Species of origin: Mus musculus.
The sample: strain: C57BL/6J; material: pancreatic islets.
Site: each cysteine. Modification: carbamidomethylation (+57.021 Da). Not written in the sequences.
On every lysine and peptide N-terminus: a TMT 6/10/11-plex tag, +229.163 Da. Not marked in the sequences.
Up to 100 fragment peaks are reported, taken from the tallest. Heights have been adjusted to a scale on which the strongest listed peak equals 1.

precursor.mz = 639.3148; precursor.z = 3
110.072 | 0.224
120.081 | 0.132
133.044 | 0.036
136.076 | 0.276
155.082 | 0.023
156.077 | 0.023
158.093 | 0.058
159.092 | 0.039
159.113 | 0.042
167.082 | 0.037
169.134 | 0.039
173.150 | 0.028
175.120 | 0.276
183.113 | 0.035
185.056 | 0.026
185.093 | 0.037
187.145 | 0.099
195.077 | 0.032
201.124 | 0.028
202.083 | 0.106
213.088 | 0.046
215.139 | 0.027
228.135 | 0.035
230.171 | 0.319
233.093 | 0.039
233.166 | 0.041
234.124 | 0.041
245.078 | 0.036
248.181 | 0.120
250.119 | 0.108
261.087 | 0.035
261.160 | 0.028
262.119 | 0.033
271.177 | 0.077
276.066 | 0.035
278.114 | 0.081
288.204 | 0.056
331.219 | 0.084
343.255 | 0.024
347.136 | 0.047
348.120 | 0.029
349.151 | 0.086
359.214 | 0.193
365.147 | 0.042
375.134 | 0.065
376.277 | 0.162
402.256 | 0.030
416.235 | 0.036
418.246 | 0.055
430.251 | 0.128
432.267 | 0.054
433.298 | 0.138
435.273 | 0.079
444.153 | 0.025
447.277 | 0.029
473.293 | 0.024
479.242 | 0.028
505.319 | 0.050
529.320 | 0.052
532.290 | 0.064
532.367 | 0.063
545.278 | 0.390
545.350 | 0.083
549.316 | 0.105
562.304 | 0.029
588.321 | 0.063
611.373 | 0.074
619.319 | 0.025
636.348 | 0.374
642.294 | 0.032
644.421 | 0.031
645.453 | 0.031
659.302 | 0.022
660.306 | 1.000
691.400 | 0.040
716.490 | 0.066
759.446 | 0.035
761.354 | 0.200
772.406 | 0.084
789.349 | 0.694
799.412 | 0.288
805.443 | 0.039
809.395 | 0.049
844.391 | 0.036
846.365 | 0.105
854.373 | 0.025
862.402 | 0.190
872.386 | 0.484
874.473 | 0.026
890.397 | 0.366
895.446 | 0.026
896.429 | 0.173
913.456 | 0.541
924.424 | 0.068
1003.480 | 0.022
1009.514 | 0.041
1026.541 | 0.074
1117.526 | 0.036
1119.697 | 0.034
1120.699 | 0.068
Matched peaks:
175.120  y1 +R
288.204  y2 +L
435.273  y3 +F
549.316  y4 +N
636.348  y5 +S
799.412  y6 +Y
913.456  y7 +N
1026.541  y8 +I
359.214  b1 +Q[+0.9840]
430.251  b2 +A
545.278  b3 +D
660.306  b4 +N[+0.9840]
789.349  b5 +E
890.397  b6 +T
1003.480  b7 +I
1117.526  b8 +N
158.093  y1-17
271.177  y2-17
418.246  y3-17
532.290  y4-17
619.319  y5-17
895.446  y7-18
896.429  y7-17
1009.514  y8-17
642.294  b4-18
872.386  b6-18
331.219  a1
402.256  a2
761.354  a5
862.402  a6
187.145  internal TI-28
202.083  internal SN
215.139  internal TI
228.135  internal IN
233.166  internal FL-28
234.124  internal NF-28
245.078  internal N[+0.9840]E
250.119  internal NY-28
261.160  internal FL
262.119  internal NF
278.114  internal NY
347.136  internal NYS-18
349.151  internal SNF
365.147  internal NYS
120.081  imm F
136.076  imm Y
230.171  cleaved tag
Sequence: Q[+0.9840]ADN[+0.9840]ETINYSNFLR - high, 99%
Monoisotopic mass: 1914.9162 Da
Error: +3.3 ppm
Explained intensity: 74%
Taxon: Mus musculus